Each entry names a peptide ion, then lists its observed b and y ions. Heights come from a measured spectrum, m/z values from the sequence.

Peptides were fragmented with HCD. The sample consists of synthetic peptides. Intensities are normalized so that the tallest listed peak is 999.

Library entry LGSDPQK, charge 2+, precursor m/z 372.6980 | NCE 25
147.113; 33 "y1"
171.113; 151 "b2"
244.129; 12 "y4 2+"
258.145; 35 "b3"
275.171; 17 "y2"
287.645; 3 "y5 2+"
372.224; 549 "y3"
373.172; 59 "b4"
470.225; 7 "b5"
487.251; 39 "y4"
574.283; 244 "y5"
598.283; 8 "b6"
631.305; 999 "y6"

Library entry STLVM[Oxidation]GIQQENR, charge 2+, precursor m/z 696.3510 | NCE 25
175.119; 67 "y1"
189.087; 106 "b2"
289.162; 171 "y2"
302.171; 517 "b3"
401.239; 361 "b4"
418.204; 151 "y3"
496.235; 297 "y8 2+"
545.769; 472 "y9 2+"
546.263; 511 "y4"
548.275; 166 "b5"
602.311; 359 "y10 2+"
605.296; 64 "b6"
652.835; 35 "y11 2+"
674.322; 600 "y5"
718.380; 109 "b7"
787.406; 116 "y6"
844.427; 916 "y7"
846.439; 45 "b8"
974.498; 10 "b9"
991.463; 999 "y8"
1090.531; 273 "y9"
1103.540; 28 "b10"
1203.615; 47 "y10"
1217.583; 15 "b11"

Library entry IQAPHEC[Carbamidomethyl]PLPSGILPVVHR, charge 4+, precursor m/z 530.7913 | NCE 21
175.119; 46 "y1"
242.150; 90 "b2"
304.187; 542 "y5 2+"
358.885; 40 "y10 3+"
360.729; 149 "y6 2+"
467.216; 44 "b8 2+"
489.298; 58 "y9 2+"
523.758; 176 "b9 2+"
537.825; 291 "y10 2+"
603.326; 106 "y16 3+"
607.367; 999 "y5"
627.005; 367 "y17 3+"
642.893; 44 "y12 2+"
644.311; 527 "b12 2+"
669.691; 234 "y18 3+"
700.853; 574 "b13 2+"
720.452; 50 "y6"
757.395; 61 "b14 2+"
1046.509; 59 "b9"

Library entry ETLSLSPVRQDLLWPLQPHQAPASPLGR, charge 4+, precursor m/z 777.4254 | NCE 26
175.119; 17 "y1"
231.098; 109 "b2"
344.182; 33 "b3"
349.203; 26 "y7 2+"
431.214; 41 "b4"
442.277; 25 "y4"
490.272; 100 "y14 3+"
517.281; 36 "y10 2+"
529.309; 9 "y5"
544.298; 26 "b5"
552.299; 83 "y15 3+"
565.807; 174 "y11 2+"
613.822; 33 "b11 2+"
629.836; 33 "y12 2+"
631.330; 12 "b6"
670.364; 47 "b12 2+"
686.378; 46 "y13 2+"
697.399; 140 "y7"
726.906; 37 "b13 2+"
734.905; 999 "y14 2+"
760.750; 30 "y20 3+"
768.436; 125 "y8"
793.773; 11 "y21 3+"
819.946; 41 "b14 2+"
826.124; 331 "y22 3+"
827.451; 44 "b8"
827.944; 395 "y15 2+"
855.135; 514 "y23 3+"
884.486; 116 "y16 2+"
892.829; 263 "y24 3+"
896.495; 53 "y9"
921.840; 420 "y25 3+"
941.028; 27 "y17 2+"
959.535; 197 "y26 3+"
998.542; 14 "y18 2+"
1033.554; 17 "y10"
1130.607; 177 "y11"
1226.638; 19 "b11"
1339.722; 22 "b12"
1452.806; 67 "b13"
1468.802; 14 "y14"

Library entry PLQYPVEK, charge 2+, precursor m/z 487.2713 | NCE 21
147.113; 260 "y1"
211.144; 675 "b2"
276.155; 82 "y2"
339.203; 333 "b3"
438.745; 77 "y7 2+"
472.277; 183 "y4"
502.266; 150 "b4"
635.340; 402 "y5"
698.387; 67 "b6"
763.398; 999 "y6"
827.430; 115 "b7"
876.483; 285 "y7"

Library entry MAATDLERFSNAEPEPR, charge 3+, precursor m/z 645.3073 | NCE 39
175.119; 209 "y1"
203.085; 338 "b2"
249.637; 21 "y4 2+"
272.172; 999 "y2"
274.122; 102 "b3"
375.170; 6 "b4"
401.214; 17 "y3"
498.267; 485 "y4"
601.799; 65 "y10 2+"
627.310; 42 "y5"
666.321; 37 "y11 2+"
698.347; 49 "y6"
722.863; 170 "y12 2+"
780.376; 66 "y13 2+"
812.390; 30 "y7"
830.900; 81 "y14 2+"
866.418; 131 "y15 2+"
880.401; 5 "b16 2+"
888.424; 6 "b8"
899.422; 63 "y8"
901.937; 84 "y16 2+"
1035.493; 25 "b9"
1046.490; 63 "y9"
1236.568; 13 "b11"
1307.605; 8 "b12"

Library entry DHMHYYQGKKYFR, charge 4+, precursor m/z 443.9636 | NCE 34
175.119; 547 "y1"
243.129; 35 "y3 2+"
253.093; 763 "b2"
261.100; 194 "b4 2+"
307.176; 116 "y4 2+"
322.187; 373 "y2"
342.632; 73 "b5 2+"
363.866; 9 "y8 3+"
371.224; 57 "y5 2+"
384.134; 482 "b3"
399.735; 131 "y6 2+"
418.221; 69 "y9 3+"
424.163; 20 "b6 2+"
430.201; 41 "b10 3+"
463.764; 137 "y7 2+"
463.907; 153 "y10 3+"
485.251; 999 "y3"
488.193; 25 "b7 2+"
507.587; 94 "y11 3+"
516.703; 13 "b8 2+"
521.193; 328 "b4"
545.296; 416 "y8 2+"
553.273; 27 "y12 3+"
613.346; 317 "y4"
626.827; 214 "y9 2+"
684.256; 79 "b5"
695.357; 53 "y10 2+"
741.441; 37 "y5"
798.462; 179 "y6"
847.319; 28 "b6"
926.521; 51 "y7"
1089.584; 13 "y8"

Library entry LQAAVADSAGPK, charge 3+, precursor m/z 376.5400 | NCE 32
147.113; 203 "y1"
242.150; 919 "b2"
244.166; 604 "y2"
301.187; 609 "y3"
313.187; 999 "b3"
372.224; 98 "y4"
384.224; 405 "b4"
459.256; 163 "y5"
483.293; 80 "b5"
574.283; 392 "y6"
645.320; 414 "y7"
815.426; 59 "y9"

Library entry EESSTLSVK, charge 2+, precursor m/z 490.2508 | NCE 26
147.113; 249 "y1"
246.181; 154 "y2"
259.092; 162 "b2"
333.213; 610 "y3"
361.208; 101 "y7 2+"
446.297; 363 "y4"
547.345; 758 "y5"
634.377; 391 "y6"
721.409; 999 "y7"
850.452; 53 "y8"

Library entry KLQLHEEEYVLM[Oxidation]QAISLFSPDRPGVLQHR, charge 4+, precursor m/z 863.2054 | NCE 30
175.119; 254 "y1"
470.253; 76 "y12 3+"
481.786; 95 "y8 2+"
504.261; 84 "b8 2+"
585.793; 320 "b9 2+"
587.826; 77 "y10 2+"
631.342; 213 "y11 2+"
635.327; 413 "b10 2+"
691.869; 235 "b11 2+"
704.876; 410 "y12 2+"
761.418; 206 "y13 2+"
765.387; 198 "b12 2+"
804.934; 904 "y14 2+"
829.416; 192 "b13 2+"
858.116; 175 "y22 3+"
861.476; 999 "y15 2+"
864.935; 307 "b14 2+"
896.995; 549 "y16 2+"
921.477; 111 "b15 2+"
961.024; 400 "y17 2+"
1007.516; 114 "b8"
1027.526; 111 "y26 3+"
1034.542; 234 "y18 2+"
1091.083; 145 "y19 2+"
1170.579; 141 "b9"
1269.647; 157 "b10"
1382.731; 117 "b11"

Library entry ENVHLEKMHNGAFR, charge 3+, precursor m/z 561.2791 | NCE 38
175.119; 499 "y1"
244.093; 531 "b2"
297.156; 56 "b5 2+"
322.187; 88 "y2"
343.161; 47 "b3"
351.178; 330 "y6 2+"
393.224; 59 "y3"
416.698; 84 "y7 2+"
450.246; 596 "y4"
480.220; 92 "b4"
480.745; 186 "y8 2+"
545.267; 178 "y9 2+"
564.289; 999 "y5"
593.304; 131 "b5"
601.809; 287 "y10 2+"
670.338; 272 "y11 2+"
701.348; 691 "y6"
722.347; 44 "b6"
754.359; 33 "b13 2+"
832.388; 366 "y7"
960.483; 199 "y8"
1089.526; 250 "y9"
1202.610; 154 "y10"

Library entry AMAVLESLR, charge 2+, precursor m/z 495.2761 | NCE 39
175.119; 317 "y1"
203.085; 950 "b2"
274.122; 405 "b3"
288.203; 57 "y2"
309.184; 3 "y5 2+"
373.190; 21 "b4"
375.235; 361 "y3"
486.274; 54 "b5"
504.278; 383 "y4"
617.362; 953 "y5"
716.430; 509 "y6"
787.467; 999 "y7"
918.508; 28 "y8"

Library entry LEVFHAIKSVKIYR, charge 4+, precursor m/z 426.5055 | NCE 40
175.119; 518 "y1"
243.134; 229 "b2"
290.184; 131 "y4 2+"
338.182; 490 "y2"
339.719; 35 "y5 2+"
342.202; 24 "b3"
383.235; 119 "y6 2+"
405.584; 444 "y10 3+"
447.282; 236 "y7 2+"
451.266; 999 "y3"
454.607; 76 "y11 3+"
503.824; 87 "y8 2+"
539.343; 242 "y9 2+"
579.361; 833 "y4"
607.872; 229 "y10 2+"
678.430; 250 "y5"
681.406; 46 "y11 2+"
697.367; 48 "b6"
765.462; 698 "y6"
893.557; 359 "y7"
1006.641; 252 "y8"
1077.678; 256 "y9"